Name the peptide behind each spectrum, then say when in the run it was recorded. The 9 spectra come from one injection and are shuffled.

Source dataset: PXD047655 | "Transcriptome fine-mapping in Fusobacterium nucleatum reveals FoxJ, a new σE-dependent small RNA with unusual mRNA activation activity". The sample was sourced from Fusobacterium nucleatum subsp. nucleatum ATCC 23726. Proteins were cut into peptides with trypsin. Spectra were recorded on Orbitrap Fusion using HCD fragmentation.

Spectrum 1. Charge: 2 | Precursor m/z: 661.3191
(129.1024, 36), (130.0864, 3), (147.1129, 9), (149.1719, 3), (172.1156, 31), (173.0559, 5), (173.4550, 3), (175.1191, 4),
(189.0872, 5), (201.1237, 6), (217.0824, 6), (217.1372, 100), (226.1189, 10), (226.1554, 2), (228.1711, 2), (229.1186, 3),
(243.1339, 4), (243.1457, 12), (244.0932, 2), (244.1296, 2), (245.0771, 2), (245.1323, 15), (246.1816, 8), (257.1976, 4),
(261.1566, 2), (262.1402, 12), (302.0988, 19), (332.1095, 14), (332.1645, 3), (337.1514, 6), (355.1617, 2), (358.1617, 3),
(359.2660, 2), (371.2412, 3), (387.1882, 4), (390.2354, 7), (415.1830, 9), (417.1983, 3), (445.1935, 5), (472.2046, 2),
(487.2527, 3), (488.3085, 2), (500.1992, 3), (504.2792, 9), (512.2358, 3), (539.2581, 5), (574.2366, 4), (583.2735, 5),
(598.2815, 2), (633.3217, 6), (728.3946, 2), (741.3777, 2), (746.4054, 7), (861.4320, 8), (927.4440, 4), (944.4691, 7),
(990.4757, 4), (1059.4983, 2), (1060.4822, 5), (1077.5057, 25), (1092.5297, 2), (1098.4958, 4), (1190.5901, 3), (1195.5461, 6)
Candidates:
1) MISEDLENKKD (secure, 99%)
Assigned peaks:
(129.1024, 36) (n/a), (130.0864, 3) (n/a), (147.1129, 9) (n/a), (149.1719, 3) (n/a), (172.1156, 31) (n/a), (173.0559, 5) (n/a), (173.4550, 3) (n/a), (175.1191, 4) (n/a),
(189.0872, 5) (internal SE-CO), (201.1237, 6) (internal IS), (217.0824, 6) (internal SE), (217.1372, 100) (a2), (226.1189, 10) (n/a), (226.1554, 2) (n/a), (228.1711, 2) (n/a), (229.1186, 3) (internal DL),
(243.1339, 4) (internal LE), (243.1457, 12) (internal NK), (244.0932, 2) (internal EN), (244.1296, 2) (y2-H2O), (245.0771, 2) (internal ED), (245.1323, 15) (b2), (246.1816, 8) (n/a), (257.1976, 4) (internal KK),
(261.1566, 2) (n/a), (262.1402, 12) (y2), (302.0988, 19) (n/a), (332.1095, 14) (internal SED), (332.1645, 3) (b3), (337.1514, 6) (n/a), (355.1617, 2) (n/a), (358.1617, 3) (internal EDL),
(359.2660, 2) (n/a), (371.2412, 3) (internal NKK), (387.1882, 4) (n/a), (390.2354, 7) (y3), (415.1830, 9) (n/a), (417.1983, 3) (n/a), (445.1935, 5) (internal ISED), (472.2046, 2) (internal DLEN),
(487.2527, 3) (y4-NH3), (488.3085, 2) (n/a), (500.1992, 3) (n/a), (504.2792, 9) (y4), (512.2358, 3) (n/a), (539.2581, 5) (y9^2), (574.2366, 4) (n/a), (583.2735, 5) (n/a),
(598.2815, 2) (n/a), (633.3217, 6) (y5), (728.3946, 2) (y6-H2O), (741.3777, 2) (n/a), (746.4054, 7) (y6), (861.4320, 8) (y7), (927.4440, 4) (n/a), (944.4691, 7) (n/a),
(990.4757, 4) (y8), (1059.4983, 2) (y9-H2O), (1060.4822, 5) (n/a), (1077.5057, 25) (y9), (1092.5297, 2) (n/a), (1098.4958, 4) (n/a), (1190.5901, 3) (y10), (1195.5461, 6) (n/a)
Eluted at 40.8 min

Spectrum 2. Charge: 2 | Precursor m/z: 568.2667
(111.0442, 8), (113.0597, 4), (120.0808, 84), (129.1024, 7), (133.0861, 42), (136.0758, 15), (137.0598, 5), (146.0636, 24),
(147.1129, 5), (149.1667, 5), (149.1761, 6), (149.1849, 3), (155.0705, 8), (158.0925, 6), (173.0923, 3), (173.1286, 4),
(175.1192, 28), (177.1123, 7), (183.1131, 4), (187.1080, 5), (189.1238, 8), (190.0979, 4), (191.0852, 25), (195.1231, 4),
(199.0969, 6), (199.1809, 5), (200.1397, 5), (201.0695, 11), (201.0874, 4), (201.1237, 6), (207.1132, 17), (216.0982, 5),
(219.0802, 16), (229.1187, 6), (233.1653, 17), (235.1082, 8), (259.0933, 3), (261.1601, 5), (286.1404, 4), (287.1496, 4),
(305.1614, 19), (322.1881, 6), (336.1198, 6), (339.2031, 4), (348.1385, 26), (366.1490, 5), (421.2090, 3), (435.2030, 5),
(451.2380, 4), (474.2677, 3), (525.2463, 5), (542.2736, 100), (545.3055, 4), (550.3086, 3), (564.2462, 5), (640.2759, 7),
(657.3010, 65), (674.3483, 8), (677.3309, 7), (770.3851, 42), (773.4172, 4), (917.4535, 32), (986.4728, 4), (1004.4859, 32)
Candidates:
1) MSFLDGYFR (secure, 99%)
Assigned peaks:
(111.0442, 8) (n/a), (113.0597, 4) (n/a), (120.0808, 84) (immonium F), (129.1024, 7) (n/a), (133.0861, 42) (n/a), (136.0758, 15) (immonium Y), (137.0598, 5) (n/a), (146.0636, 24) (n/a),
(147.1129, 5) (n/a), (149.1667, 5) (n/a), (149.1761, 6) (n/a), (149.1849, 3) (n/a), (155.0705, 8) (n/a), (158.0925, 6) (y1-NH3), (173.0923, 3) (n/a), (173.1286, 4) (n/a),
(175.1192, 28) (y1), (177.1123, 7) (n/a), (183.1131, 4) (n/a), (187.1080, 5) (n/a), (189.1238, 8) (n/a), (190.0979, 4) (n/a), (191.0852, 25) (a2), (195.1231, 4) (n/a),
(199.0969, 6) (n/a), (199.1809, 5) (n/a), (200.1397, 5) (n/a), (201.0695, 11) (b2-H2O), (201.0874, 4) (n/a), (201.1237, 6) (internal LD-CO), (207.1132, 17) (internal SF-CO), (216.0982, 5) (n/a),
(219.0802, 16) (b2), (229.1187, 6) (internal LD), (233.1653, 17) (internal FL-CO), (235.1082, 8) (internal SF), (259.0933, 3) (n/a), (261.1601, 5) (internal FL), (286.1404, 4) (internal LDG), (287.1496, 4) (n/a),
(305.1614, 19) (y2-NH3), (322.1881, 6) (y2), (336.1198, 6) (internal DGY), (339.2031, 4) (n/a), (348.1385, 26) (b3-H2O), (366.1490, 5) (b3), (421.2090, 3) (n/a), (435.2030, 5) (n/a),
(451.2380, 4) (n/a), (474.2677, 3) (n/a), (525.2463, 5) (y4-NH3), (542.2736, 100) (y4), (545.3055, 4) (n/a), (550.3086, 3) (n/a), (564.2462, 5) (n/a), (640.2759, 7) (y5-NH3),
(657.3010, 65) (y5), (674.3483, 8) (n/a), (677.3309, 7) (n/a), (770.3851, 42) (y6), (773.4172, 4) (n/a), (917.4535, 32) (y7), (986.4728, 4) (y8-H2O), (1004.4859, 32) (y8)
Eluted at 101.4 min

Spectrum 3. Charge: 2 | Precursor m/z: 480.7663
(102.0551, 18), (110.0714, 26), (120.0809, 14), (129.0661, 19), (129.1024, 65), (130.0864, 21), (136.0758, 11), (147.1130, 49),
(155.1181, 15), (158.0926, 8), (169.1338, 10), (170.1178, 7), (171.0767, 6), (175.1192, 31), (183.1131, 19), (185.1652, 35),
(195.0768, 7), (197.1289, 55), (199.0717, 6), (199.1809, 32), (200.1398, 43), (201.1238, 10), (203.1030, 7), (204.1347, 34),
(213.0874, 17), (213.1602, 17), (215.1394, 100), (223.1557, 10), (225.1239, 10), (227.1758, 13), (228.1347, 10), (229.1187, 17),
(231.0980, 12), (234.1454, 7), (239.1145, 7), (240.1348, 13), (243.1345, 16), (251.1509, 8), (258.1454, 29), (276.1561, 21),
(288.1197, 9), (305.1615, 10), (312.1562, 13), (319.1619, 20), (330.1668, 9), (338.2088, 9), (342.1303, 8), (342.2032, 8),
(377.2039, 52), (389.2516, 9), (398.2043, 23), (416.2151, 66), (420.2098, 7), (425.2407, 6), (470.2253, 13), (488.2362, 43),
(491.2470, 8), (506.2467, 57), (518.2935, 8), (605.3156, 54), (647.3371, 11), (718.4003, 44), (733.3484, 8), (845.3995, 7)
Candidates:
1) EILVETEK (secure, 99%)
Assigned peaks:
(102.0551, 18) (a1), (110.0714, 26) (n/a), (120.0809, 14) (n/a), (129.0661, 19) (n/a), (129.1024, 65) (y1-H2O), (130.0864, 21) (y1-NH3), (136.0758, 11) (n/a), (147.1130, 49) (y1),
(155.1181, 15) (n/a), (158.0926, 8) (n/a), (169.1338, 10) (n/a), (170.1178, 7) (n/a), (171.0767, 6) (n/a), (175.1192, 31) (n/a), (183.1131, 19) (n/a), (185.1652, 35) (n/a),
(195.0768, 7) (n/a), (197.1289, 55) (n/a), (199.0717, 6) (n/a), (199.1809, 32) (n/a), (200.1398, 43) (n/a), (201.1238, 10) (n/a), (203.1030, 7) (n/a), (204.1347, 34) (n/a),
(213.0874, 17) (n/a), (213.1602, 17) (n/a), (215.1394, 100) (a2), (223.1557, 10) (n/a), (225.1239, 10) (b2-H2O), (227.1758, 13) (n/a), (228.1347, 10) (n/a), (229.1187, 17) (n/a),
(231.0980, 12) (n/a), (234.1454, 7) (n/a), (239.1145, 7) (n/a), (240.1348, 13) (n/a), (243.1345, 16) (b2), (251.1509, 8) (n/a), (258.1454, 29) (y2-H2O), (276.1561, 21) (y2),
(288.1197, 9) (n/a), (305.1615, 10) (n/a), (312.1562, 13) (internal VET-H2O), (319.1619, 20) (n/a), (330.1668, 9) (internal VET), (338.2088, 9) (b3-H2O), (342.1303, 8) (n/a), (342.2032, 8) (internal LVE),
(377.2039, 52) (y3), (389.2516, 9) (n/a), (398.2043, 23) (n/a), (416.2151, 66) (n/a), (420.2098, 7) (n/a), (425.2407, 6) (n/a), (470.2253, 13) (n/a), (488.2362, 43) (y4-H2O),
(491.2470, 8) (n/a), (506.2467, 57) (y4), (518.2935, 8) (n/a), (605.3156, 54) (y5), (647.3371, 11) (n/a), (718.4003, 44) (y6), (733.3484, 8) (n/a), (845.3995, 7) (n/a)
Eluted at 46.0 min

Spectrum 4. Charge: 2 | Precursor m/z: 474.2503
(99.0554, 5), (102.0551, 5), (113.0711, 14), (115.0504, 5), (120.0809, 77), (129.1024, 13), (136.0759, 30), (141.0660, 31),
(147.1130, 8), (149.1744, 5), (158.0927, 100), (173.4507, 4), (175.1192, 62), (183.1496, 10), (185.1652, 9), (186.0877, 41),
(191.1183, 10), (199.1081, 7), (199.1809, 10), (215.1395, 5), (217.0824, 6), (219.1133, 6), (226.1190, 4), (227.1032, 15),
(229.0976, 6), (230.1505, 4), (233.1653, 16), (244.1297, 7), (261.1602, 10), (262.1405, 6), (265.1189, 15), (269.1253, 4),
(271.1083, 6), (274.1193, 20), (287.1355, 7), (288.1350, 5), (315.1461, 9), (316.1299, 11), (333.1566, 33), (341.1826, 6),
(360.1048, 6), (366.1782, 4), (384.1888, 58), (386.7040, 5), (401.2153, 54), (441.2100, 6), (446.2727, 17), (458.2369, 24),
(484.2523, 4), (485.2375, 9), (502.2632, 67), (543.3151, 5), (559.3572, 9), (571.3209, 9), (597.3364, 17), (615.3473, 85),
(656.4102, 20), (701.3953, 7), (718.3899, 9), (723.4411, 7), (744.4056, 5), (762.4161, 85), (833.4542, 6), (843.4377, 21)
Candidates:
1) NAFLTPER (secure, 99%)
Assigned peaks:
(99.0554, 5) (n/a), (102.0551, 5) (immonium E), (113.0711, 14) (n/a), (115.0504, 5) (n/a), (120.0809, 77) (immonium F), (129.1024, 13) (n/a), (136.0759, 30) (n/a), (141.0660, 31) (n/a),
(147.1130, 8) (n/a), (149.1744, 5) (n/a), (158.0927, 100) (a2), (173.4507, 4) (n/a), (175.1192, 62) (y1), (183.1496, 10) (n/a), (185.1652, 9) (n/a), (186.0877, 41) (b2),
(191.1183, 10) (internal AF-CO), (199.1081, 7) (internal TP), (199.1809, 10) (n/a), (215.1395, 5) (internal LT), (217.0824, 6) (n/a), (219.1133, 6) (internal AF), (226.1190, 4) (n/a), (227.1032, 15) (internal PE),
(229.0976, 6) (n/a), (230.1505, 4) (n/a), (233.1653, 16) (internal FL-CO), (244.1297, 7) (n/a), (261.1602, 10) (internal FL), (262.1405, 6) (n/a), (265.1189, 15) (n/a), (269.1253, 4) (n/a),
(271.1083, 6) (n/a), (274.1193, 20) (n/a), (287.1355, 7) (y2-NH3), (288.1350, 5) (n/a), (315.1461, 9) (b3-H2O), (316.1299, 11) (b3-NH3), (333.1566, 33) (b3), (341.1826, 6) (n/a),
(360.1048, 6) (n/a), (366.1782, 4) (n/a), (384.1888, 58) (y3-NH3), (386.7040, 5) (n/a), (401.2153, 54) (y3), (441.2100, 6) (n/a), (446.2727, 17) (n/a), (458.2369, 24) (n/a),
(484.2523, 4) (y4-H2O), (485.2375, 9) (y4-NH3), (502.2632, 67) (y4), (543.3151, 5) (n/a), (559.3572, 9) (n/a), (571.3209, 9) (n/a), (597.3364, 17) (y5-H2O), (615.3473, 85) (y5),
(656.4102, 20) (n/a), (701.3953, 7) (n/a), (718.3899, 9) (n/a), (723.4411, 7) (n/a), (744.4056, 5) (y6-H2O), (762.4161, 85) (y6), (833.4542, 6) (y7), (843.4377, 21) (n/a)
Eluted at 53.2 min

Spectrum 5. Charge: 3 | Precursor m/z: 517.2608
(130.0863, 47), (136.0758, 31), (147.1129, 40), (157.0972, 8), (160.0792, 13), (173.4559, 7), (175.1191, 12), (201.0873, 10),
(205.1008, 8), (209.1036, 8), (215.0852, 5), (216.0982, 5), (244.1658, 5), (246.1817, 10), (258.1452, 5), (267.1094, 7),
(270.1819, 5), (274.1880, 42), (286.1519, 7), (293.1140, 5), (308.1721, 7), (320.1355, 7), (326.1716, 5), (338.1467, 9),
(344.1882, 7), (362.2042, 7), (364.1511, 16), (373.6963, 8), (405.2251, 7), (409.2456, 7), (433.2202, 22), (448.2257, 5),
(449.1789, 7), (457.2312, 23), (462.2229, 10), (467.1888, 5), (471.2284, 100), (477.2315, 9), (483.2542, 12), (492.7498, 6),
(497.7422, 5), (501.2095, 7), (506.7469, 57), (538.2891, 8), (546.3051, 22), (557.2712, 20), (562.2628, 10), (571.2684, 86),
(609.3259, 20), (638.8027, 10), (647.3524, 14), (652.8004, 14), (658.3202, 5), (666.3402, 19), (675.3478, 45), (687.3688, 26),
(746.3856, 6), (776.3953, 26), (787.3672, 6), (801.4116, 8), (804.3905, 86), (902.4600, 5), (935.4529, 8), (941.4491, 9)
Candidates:
1) REFIEEHAEYVK (secure, 99%)
Assigned peaks:
(130.0863, 47) (y1-NH3), (136.0758, 31) (immonium Y), (147.1129, 40) (y1), (157.0972, 8) (n/a), (160.0792, 13) (n/a), (173.4559, 7) (n/a), (175.1191, 12) (n/a), (201.0873, 10) (internal AE),
(205.1008, 8) (n/a), (209.1036, 8) (internal HA), (215.0852, 5) (n/a), (216.0982, 5) (n/a), (244.1658, 5) (n/a), (246.1817, 10) (y2), (258.1452, 5) (n/a), (267.1094, 7) (internal EH),
(270.1819, 5) (n/a), (274.1880, 42) (n/a), (286.1519, 7) (b2), (293.1140, 5) (internal EY), (308.1721, 7) (n/a), (320.1355, 7) (internal EHA-H2O), (326.1716, 5) (n/a), (338.1467, 9) (internal EHA),
(344.1882, 7) (n/a), (362.2042, 7) (n/a), (364.1511, 16) (internal AEY), (373.6963, 8) (y6^2), (405.2251, 7) (a3), (409.2456, 7) (y3), (433.2202, 22) (b3), (448.2257, 5) (n/a),
(449.1789, 7) (n/a), (457.2312, 23) (n/a), (462.2229, 10) (b7-H2O^2), (467.1888, 5) (internal EEHA), (471.2284, 100) (b7^2), (477.2315, 9) (n/a), (483.2542, 12) (n/a), (492.7498, 6) (n/a),
(497.7422, 5) (b8-H2O^2), (501.2095, 7) (internal HAEY), (506.7469, 57) (b8^2), (538.2891, 8) (y4), (546.3051, 22) (b4), (557.2712, 20) (n/a), (562.2628, 10) (b9-H2O^2), (571.2684, 86) (b9^2),
(609.3259, 20) (y5), (638.8027, 10) (n/a), (647.3524, 14) (a5), (652.8004, 14) (b10^2), (658.3202, 5) (b5-NH3), (666.3402, 19) (n/a), (675.3478, 45) (b5), (687.3688, 26) (n/a),
(746.3856, 6) (y6), (776.3953, 26) (a6), (787.3672, 6) (b6-NH3), (801.4116, 8) (n/a), (804.3905, 86) (b6), (902.4600, 5) (n/a), (935.4529, 8) (n/a), (941.4491, 9) (b7)
Eluted at 49.1 min

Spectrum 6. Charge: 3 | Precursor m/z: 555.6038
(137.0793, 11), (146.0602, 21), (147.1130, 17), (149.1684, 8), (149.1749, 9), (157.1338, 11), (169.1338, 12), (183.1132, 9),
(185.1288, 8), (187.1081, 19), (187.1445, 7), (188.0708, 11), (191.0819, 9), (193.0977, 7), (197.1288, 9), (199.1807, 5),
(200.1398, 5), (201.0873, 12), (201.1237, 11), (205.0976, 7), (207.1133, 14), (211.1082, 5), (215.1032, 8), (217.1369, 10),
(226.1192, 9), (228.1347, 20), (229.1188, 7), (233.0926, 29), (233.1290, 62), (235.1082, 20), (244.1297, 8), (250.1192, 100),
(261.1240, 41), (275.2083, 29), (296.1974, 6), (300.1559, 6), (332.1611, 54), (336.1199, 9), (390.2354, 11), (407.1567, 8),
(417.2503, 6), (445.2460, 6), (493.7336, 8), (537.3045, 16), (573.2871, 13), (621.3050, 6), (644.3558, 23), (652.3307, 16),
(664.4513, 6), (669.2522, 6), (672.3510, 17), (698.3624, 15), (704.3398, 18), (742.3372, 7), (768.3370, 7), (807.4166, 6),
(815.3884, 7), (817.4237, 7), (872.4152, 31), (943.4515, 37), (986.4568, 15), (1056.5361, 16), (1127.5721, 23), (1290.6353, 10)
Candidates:
1) NYPYALAGYDFDKK (secure, 99%)
Assigned peaks:
(137.0793, 11) (n/a), (146.0602, 21) (n/a), (147.1130, 17) (y1), (149.1684, 8) (n/a), (149.1749, 9) (n/a), (157.1338, 11) (n/a), (169.1338, 12) (n/a), (183.1132, 9) (n/a),
(185.1288, 8) (n/a), (187.1081, 19) (y3-NH3^2), (187.1445, 7) (n/a), (188.0708, 11) (n/a), (191.0819, 9) (n/a), (193.0977, 7) (n/a), (197.1288, 9) (n/a), (199.1807, 5) (n/a),
(200.1398, 5) (n/a), (201.0873, 12) (n/a), (201.1237, 11) (n/a), (205.0976, 7) (n/a), (207.1133, 14) (n/a), (211.1082, 5) (n/a), (215.1032, 8) (n/a), (217.1369, 10) (n/a),
(226.1192, 9) (n/a), (228.1347, 20) (n/a), (229.1188, 7) (n/a), (233.0926, 29) (n/a), (233.1290, 62) (n/a), (235.1082, 20) (n/a), (244.1297, 8) (n/a), (250.1192, 100) (a2),
(261.1240, 41) (n/a), (275.2083, 29) (y2), (296.1974, 6) (n/a), (300.1559, 6) (n/a), (332.1611, 54) (internal PYA), (336.1199, 9) (internal GYD), (390.2354, 11) (y3), (407.1567, 8) (internal AGYD),
(417.2503, 6) (n/a), (445.2460, 6) (internal PYAL), (493.7336, 8) (n/a), (537.3045, 16) (y4), (573.2871, 13) (n/a), (621.3050, 6) (n/a), (644.3558, 23) (n/a), (652.3307, 16) (y5),
(664.4513, 6) (n/a), (669.2522, 6) (n/a), (672.3510, 17) (n/a), (698.3624, 15) (n/a), (704.3398, 18) (b6-H2O), (742.3372, 7) (n/a), (768.3370, 7) (n/a), (807.4166, 6) (n/a),
(815.3884, 7) (y6), (817.4237, 7) (n/a), (872.4152, 31) (y7), (943.4515, 37) (y8), (986.4568, 15) (n/a), (1056.5361, 16) (y9), (1127.5721, 23) (y10), (1290.6353, 10) (y11)
Eluted at 79.5 min

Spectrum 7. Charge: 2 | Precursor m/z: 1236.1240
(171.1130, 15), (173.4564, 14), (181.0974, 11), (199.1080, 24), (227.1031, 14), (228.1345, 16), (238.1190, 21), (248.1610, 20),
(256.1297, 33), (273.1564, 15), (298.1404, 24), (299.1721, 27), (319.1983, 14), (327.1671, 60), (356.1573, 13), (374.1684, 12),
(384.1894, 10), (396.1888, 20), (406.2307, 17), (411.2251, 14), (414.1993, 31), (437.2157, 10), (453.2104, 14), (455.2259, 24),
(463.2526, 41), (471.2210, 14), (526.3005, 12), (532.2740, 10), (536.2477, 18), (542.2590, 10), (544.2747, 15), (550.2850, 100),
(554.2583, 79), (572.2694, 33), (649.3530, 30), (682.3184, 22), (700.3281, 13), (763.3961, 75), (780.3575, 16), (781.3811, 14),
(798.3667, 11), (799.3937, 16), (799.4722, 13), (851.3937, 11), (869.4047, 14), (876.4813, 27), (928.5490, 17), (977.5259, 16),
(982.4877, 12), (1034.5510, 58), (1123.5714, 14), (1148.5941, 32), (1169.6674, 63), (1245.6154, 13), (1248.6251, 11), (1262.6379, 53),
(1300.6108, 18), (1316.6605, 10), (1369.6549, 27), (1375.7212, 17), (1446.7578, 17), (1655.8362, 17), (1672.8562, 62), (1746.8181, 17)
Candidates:
1) GAVPTGASGTPEAINNGTINVSGSATK (secure, 99%)
Assigned peaks:
(171.1130, 15) (internal AV), (173.4564, 14) (n/a), (181.0974, 11) (internal PT-H2O), (199.1080, 24) (internal PT), (227.1031, 14) (internal PE), (228.1345, 16) (b3), (238.1190, 21) (internal PTG-H2O), (248.1610, 20) (y2),
(256.1297, 33) (internal PTG), (273.1564, 15) (n/a), (298.1404, 24) (internal PEA), (299.1721, 27) (internal AIN), (319.1983, 14) (y3), (327.1671, 60) (internal PTGA), (356.1573, 13) (n/a), (374.1684, 12) (n/a),
(384.1894, 10) (n/a), (396.1888, 20) (n/a), (406.2307, 17) (y4), (411.2251, 14) (internal PEAI), (414.1993, 31) (internal PTGAS), (437.2157, 10) (n/a), (453.2104, 14) (n/a), (455.2259, 24) (n/a),
(463.2526, 41) (y5), (471.2210, 14) (internal PTGASG), (526.3005, 12) (n/a), (532.2740, 10) (y6-H2O), (536.2477, 18) (n/a), (542.2590, 10) (n/a), (544.2747, 15) (n/a), (550.2850, 100) (y6),
(554.2583, 79) (n/a), (572.2694, 33) (n/a), (649.3530, 30) (y7), (682.3184, 22) (n/a), (700.3281, 13) (n/a), (763.3961, 75) (y8), (780.3575, 16) (n/a), (781.3811, 14) (b10-H2O),
(798.3667, 11) (n/a), (799.3937, 16) (b10), (799.4722, 13) (n/a), (851.3937, 11) (n/a), (869.4047, 14) (n/a), (876.4813, 27) (y9), (928.5490, 17) (n/a), (977.5259, 16) (y10),
(982.4877, 12) (n/a), (1034.5510, 58) (y11), (1123.5714, 14) (n/a), (1148.5941, 32) (y12), (1169.6674, 63) (n/a), (1245.6154, 13) (y13-NH3), (1248.6251, 11) (n/a), (1262.6379, 53) (y13),
(1300.6108, 18) (n/a), (1316.6605, 10) (n/a), (1369.6549, 27) (n/a), (1375.7212, 17) (y14), (1446.7578, 17) (y15), (1655.8362, 17) (y17-NH3), (1672.8562, 62) (y17), (1746.8181, 17) (n/a)
Eluted at 67.1 min

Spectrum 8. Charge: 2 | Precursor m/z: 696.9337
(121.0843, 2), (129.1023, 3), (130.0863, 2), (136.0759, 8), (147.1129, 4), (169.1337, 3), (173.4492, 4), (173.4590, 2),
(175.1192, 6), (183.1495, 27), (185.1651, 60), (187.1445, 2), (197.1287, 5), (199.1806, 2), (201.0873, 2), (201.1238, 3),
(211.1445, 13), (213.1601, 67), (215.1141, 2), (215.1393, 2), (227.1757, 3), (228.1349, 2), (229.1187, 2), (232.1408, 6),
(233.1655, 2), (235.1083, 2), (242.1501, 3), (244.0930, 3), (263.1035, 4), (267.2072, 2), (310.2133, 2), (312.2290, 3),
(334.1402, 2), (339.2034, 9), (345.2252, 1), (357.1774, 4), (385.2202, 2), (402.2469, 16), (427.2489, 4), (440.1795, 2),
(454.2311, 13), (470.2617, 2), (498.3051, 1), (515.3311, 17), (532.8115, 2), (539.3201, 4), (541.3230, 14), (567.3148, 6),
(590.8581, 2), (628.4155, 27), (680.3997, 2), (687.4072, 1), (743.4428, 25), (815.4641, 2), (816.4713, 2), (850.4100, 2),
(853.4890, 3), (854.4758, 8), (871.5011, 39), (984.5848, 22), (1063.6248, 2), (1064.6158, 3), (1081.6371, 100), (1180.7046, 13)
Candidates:
1) VIVPLQDILGLGR (secure, 99%)
Assigned peaks:
(121.0843, 2) (n/a), (129.1023, 3) (n/a), (130.0863, 2) (n/a), (136.0759, 8) (n/a), (147.1129, 4) (n/a), (169.1337, 3) (internal VP-CO), (173.4492, 4) (n/a), (173.4590, 2) (n/a),
(175.1192, 6) (y1), (183.1495, 27) (internal PL-CO), (185.1651, 60) (a2), (187.1445, 2) (n/a), (197.1287, 5) (internal VP), (199.1806, 2) (internal IL-CO), (201.0873, 2) (n/a), (201.1238, 3) (internal DI-CO),
(211.1445, 13) (internal PL), (213.1601, 67) (b2), (215.1141, 2) (y2-NH3), (215.1393, 2) (n/a), (227.1757, 3) (internal IL), (228.1349, 2) (internal GLG), (229.1187, 2) (internal DI), (232.1408, 6) (y2),
(233.1655, 2) (n/a), (235.1083, 2) (n/a), (242.1501, 3) (internal LQ), (244.0930, 3) (internal QD), (263.1035, 4) (n/a), (267.2072, 2) (n/a), (310.2133, 2) (internal IVP), (312.2290, 3) (b3),
(334.1402, 2) (n/a), (339.2034, 9) (internal PLQ), (345.2252, 1) (y3), (357.1774, 4) (internal LQD), (385.2202, 2) (y4-NH3), (402.2469, 16) (y4), (427.2489, 4) (y8-H2O^2), (440.1795, 2) (n/a),
(454.2311, 13) (internal PLQD), (470.2617, 2) (internal LQDI), (498.3051, 1) (y5-NH3), (515.3311, 17) (y5), (532.8115, 2) (y10-NH3^2), (539.3201, 4) (n/a), (541.3230, 14) (y10^2), (567.3148, 6) (internal PLQDI),
(590.8581, 2) (y11^2), (628.4155, 27) (y6), (680.3997, 2) (internal PLQDIL), (687.4072, 1) (n/a), (743.4428, 25) (y7), (815.4641, 2) (n/a), (816.4713, 2) (n/a), (850.4100, 2) (n/a),
(853.4890, 3) (y8-H2O), (854.4758, 8) (y8-NH3), (871.5011, 39) (y8), (984.5848, 22) (y9), (1063.6248, 2) (y10-H2O), (1064.6158, 3) (y10-NH3), (1081.6371, 100) (y10), (1180.7046, 13) (y11)
Eluted at 125.5 min

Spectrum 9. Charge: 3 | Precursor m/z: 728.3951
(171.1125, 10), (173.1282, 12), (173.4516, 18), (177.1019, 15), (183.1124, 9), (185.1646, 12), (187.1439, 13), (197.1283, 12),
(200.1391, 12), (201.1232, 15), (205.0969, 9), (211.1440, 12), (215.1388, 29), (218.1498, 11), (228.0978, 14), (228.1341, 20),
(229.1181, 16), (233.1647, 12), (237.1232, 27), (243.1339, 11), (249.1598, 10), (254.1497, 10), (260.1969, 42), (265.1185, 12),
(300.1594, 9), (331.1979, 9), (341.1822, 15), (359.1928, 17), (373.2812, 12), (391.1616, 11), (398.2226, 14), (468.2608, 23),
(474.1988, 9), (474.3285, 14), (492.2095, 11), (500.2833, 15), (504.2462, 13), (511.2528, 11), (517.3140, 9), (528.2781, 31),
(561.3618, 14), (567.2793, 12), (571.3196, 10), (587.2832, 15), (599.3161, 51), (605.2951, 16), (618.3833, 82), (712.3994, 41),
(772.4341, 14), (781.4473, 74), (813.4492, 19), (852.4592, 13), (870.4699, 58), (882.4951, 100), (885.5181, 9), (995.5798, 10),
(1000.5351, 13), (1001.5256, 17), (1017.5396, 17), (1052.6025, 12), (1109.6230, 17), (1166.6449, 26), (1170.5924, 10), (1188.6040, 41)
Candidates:
1) KGDNIALTGFGGGLTYGSTIIK (secure, 99%)
Assigned peaks:
(171.1125, 10) (internal GL), (173.1282, 12) (n/a), (173.4516, 18) (n/a), (177.1019, 15) (internal GF-CO), (183.1124, 9) (n/a), (185.1646, 12) (n/a), (187.1439, 13) (y3^2), (197.1283, 12) (internal LT-H2O),
(200.1391, 12) (internal NI-CO), (201.1232, 15) (n/a), (205.0969, 9) (internal GF), (211.1440, 12) (n/a), (215.1388, 29) (internal LT), (218.1498, 11) (n/a), (228.0978, 14) (n/a), (228.1341, 20) (internal NI),
(229.1181, 16) (n/a), (233.1647, 12) (n/a), (237.1232, 27) (internal TY-CO), (243.1339, 11) (n/a), (249.1598, 10) (n/a), (254.1497, 10) (n/a), (260.1969, 42) (y2), (265.1185, 12) (internal TY),
(300.1594, 9) (b6^2), (331.1979, 9) (n/a), (341.1822, 15) (n/a), (359.1928, 17) (internal GSTI), (373.2812, 12) (y3), (391.1616, 11) (n/a), (398.2226, 14) (b8-H2O^2), (468.2608, 23) (n/a),
(474.1988, 9) (n/a), (474.3285, 14) (y4), (492.2095, 11) (n/a), (500.2833, 15) (a5), (504.2462, 13) (n/a), (511.2528, 11) (b5-NH3), (517.3140, 9) (n/a), (528.2781, 31) (b5),
(561.3618, 14) (y5), (567.2793, 12) (n/a), (571.3196, 10) (a6), (587.2832, 15) (n/a), (599.3161, 51) (b6), (605.2951, 16) (n/a), (618.3833, 82) (y6), (712.3994, 41) (b7),
(772.4341, 14) (n/a), (781.4473, 74) (y7), (813.4492, 19) (b8), (852.4592, 13) (b9-H2O), (870.4699, 58) (b9), (882.4951, 100) (y8), (885.5181, 9) (n/a), (995.5798, 10) (y9),
(1000.5351, 13) (n/a), (1001.5256, 17) (n/a), (1017.5396, 17) (b10), (1052.6025, 12) (y10), (1109.6230, 17) (y11), (1166.6449, 26) (y12), (1170.5924, 10) (b13-H2O), (1188.6040, 41) (b13)
Eluted at 97.4 min